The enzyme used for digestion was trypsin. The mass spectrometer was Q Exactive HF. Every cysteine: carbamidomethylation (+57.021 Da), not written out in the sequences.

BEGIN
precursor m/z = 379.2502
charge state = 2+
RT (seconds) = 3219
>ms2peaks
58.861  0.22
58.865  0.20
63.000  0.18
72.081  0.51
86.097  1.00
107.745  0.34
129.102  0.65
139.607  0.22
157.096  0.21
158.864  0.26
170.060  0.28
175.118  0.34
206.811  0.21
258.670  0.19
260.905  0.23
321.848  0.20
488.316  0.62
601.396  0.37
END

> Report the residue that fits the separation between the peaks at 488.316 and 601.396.
The observed gap, 113.080, agrees with the residue mass of leucine or isoleucine (L/I), 113.084.

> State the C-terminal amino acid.
R = arginine.

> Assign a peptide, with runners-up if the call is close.
GVLSLLR
Assignment confidence: fairly high

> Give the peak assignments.
72.08 [imm V], 86.10 [imm L/I], 129.10 [a2], 157.10 [b2], 175.12 [y1], 488.32 [y4], 601.40 [y5]